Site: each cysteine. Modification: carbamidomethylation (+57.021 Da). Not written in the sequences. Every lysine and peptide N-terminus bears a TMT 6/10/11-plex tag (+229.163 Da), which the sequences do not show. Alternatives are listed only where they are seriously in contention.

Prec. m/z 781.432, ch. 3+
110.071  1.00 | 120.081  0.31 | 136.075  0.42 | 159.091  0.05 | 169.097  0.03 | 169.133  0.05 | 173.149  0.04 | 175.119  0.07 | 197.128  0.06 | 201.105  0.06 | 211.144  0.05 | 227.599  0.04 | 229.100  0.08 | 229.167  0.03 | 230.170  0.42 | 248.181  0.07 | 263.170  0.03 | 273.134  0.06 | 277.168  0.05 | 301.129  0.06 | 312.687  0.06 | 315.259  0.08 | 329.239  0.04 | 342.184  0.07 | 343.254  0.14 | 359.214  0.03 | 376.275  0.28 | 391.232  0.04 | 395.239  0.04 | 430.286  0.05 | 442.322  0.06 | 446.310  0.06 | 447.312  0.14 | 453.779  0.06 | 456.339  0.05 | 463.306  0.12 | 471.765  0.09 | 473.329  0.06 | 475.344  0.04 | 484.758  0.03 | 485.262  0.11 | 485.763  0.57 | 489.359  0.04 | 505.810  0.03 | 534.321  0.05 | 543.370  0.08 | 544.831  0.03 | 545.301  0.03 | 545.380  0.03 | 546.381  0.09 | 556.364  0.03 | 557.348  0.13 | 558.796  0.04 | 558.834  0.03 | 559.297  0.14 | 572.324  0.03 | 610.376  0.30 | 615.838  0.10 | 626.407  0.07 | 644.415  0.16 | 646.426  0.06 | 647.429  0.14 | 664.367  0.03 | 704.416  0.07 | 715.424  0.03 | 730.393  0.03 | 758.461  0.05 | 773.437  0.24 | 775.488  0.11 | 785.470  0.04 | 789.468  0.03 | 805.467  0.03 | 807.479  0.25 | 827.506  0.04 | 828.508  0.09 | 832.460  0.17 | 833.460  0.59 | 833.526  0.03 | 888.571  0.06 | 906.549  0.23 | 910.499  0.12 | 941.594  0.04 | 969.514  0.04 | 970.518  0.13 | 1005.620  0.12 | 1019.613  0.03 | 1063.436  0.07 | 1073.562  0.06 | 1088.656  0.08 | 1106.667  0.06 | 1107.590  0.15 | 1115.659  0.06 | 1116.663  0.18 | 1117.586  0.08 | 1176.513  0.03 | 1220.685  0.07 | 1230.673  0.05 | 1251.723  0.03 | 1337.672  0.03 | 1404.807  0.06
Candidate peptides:
1. SIITYVVTYYHYFSK, 98%
Modifications: only the fixed ones | Calculated monoisotopic mass: 2341.2764 Da | Bond coverage: 13 of 14 | Neutral mass: 2341.274 Da | Residues the ladder does not order: S1-I2
Ion assignments:
- imm(H), 110.071
- imm(F), 120.081
- imm(Y), 136.075
- tag ion, 230.170
- y1, 376.275
- b2, 430.286
- y2, 463.306
- b3, 543.370
- y3, 610.376
- b4-H2O, 626.407
- b4, 644.415
- y4, 773.437
- b5-H2O, 789.468
- b5, 807.479
- b6, 906.549
- y5, 910.499
- b7, 1005.620
- y6, 1073.562
- b8-H2O, 1088.656
- b8, 1106.667
- b9-H2O, 1251.723
- y8, 1337.672

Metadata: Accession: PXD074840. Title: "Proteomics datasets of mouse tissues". Sample: Mus musculus. Digested with trypsin. Instrument: Orbitrap Exploris 240, HCD.